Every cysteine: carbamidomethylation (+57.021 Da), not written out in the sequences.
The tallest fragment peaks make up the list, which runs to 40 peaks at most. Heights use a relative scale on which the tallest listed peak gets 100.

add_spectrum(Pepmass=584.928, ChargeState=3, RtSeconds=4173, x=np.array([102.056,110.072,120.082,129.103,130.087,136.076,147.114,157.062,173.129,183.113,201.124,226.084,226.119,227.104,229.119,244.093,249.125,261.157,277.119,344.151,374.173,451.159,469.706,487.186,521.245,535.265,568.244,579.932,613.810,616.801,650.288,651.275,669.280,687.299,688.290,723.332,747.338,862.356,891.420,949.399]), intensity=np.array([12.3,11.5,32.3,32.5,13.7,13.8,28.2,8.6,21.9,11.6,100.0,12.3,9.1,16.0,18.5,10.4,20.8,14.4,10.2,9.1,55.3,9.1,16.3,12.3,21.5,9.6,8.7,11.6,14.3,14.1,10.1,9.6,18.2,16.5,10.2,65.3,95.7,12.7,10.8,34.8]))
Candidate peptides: {"ENSSSVTVSDPEMENK": 0.99}
Modifications: none
Formula: C69H113N19O32S
Monoisotopic mass: 1751.7520 Da
From protein: UBAP1-MVB12-associated (UMA)-domain containing protein 1 (UMAD1, C9J7I0)
Protein positions: 56-71
Taxon: Homo sapiens
Neutral mass: 1751.762 Da
Assignments:
* 147.11 = y1+
* 261.16 = y2+
* 521.25 = y4+
* 650.29 = y5+
* 747.34 = y6+
* 374.17 = y6++
* 862.36 = y7+
* 949.40 = y8+
* 244.09 = b2+
* 891.42 = b9+
* 129.10 = y1-H2O+
* 130.09 = y1-NH3+
* 226.08 = b2-H2O+
* 487.19 = b5-H2O+
* 687.30 = b7-H2O+
* 688.29 = b7-NH3+
* 102.06 = a1+
* 173.13 = int. VT-CO
* 183.11 = int. VT-H2O
* 201.12 = int. VT
* 227.10 = int. PE

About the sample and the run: Species sampled: Homo sapiens. Sample conditions: material: colorectal tissue, microdissected cells (FFPE); clinical group: adenoma. Digestion was done with trypsin. Method used for fragmentation: HCD.